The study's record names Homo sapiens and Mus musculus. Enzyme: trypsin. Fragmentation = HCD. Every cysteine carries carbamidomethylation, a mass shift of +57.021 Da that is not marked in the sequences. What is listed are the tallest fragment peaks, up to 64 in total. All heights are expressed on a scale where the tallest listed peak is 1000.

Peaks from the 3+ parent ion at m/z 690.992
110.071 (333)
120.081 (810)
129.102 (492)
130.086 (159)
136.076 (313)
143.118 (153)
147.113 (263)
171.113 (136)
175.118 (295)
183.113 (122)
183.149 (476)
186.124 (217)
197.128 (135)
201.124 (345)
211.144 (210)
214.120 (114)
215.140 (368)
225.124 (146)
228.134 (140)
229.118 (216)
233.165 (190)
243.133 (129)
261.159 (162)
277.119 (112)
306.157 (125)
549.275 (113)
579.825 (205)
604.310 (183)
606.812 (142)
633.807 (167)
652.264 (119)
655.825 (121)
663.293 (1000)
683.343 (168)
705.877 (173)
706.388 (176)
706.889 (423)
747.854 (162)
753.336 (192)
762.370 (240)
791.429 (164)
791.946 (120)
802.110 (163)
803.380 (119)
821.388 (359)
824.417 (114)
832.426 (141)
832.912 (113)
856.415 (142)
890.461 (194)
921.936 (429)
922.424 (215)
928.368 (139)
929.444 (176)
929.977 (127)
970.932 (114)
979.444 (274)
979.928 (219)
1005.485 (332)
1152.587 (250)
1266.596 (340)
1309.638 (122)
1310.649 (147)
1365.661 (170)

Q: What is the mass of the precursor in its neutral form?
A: 2069.954 Da. Working: subtract the proton mass 1.00728 from the m/z, then multiply by 3.

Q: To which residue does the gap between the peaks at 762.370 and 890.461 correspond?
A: Spacing 128.091 -> lysine (K), residue mass 128.095.

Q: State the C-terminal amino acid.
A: Arginine, written R.

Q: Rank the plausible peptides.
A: LDSNFEVNFDKVPMEMR, 99%

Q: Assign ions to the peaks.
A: {"y5": 663.293, "F immonium": 120.081, "y15 2+": 921.936, "y13 2+": 821.388, "a2": 201.124, "y10": 1266.596, "y8": 1005.485, "y1": 175.118, "y16 2+": 979.444, "y6": 762.370, "b2": 229.118, "y7": 890.461, "y11": 1365.661, "y11 2+": 683.343, "y10 2+": 633.807, "y12 2+": 747.854, "y2": 306.157, "y16-NH3 2+": 970.932}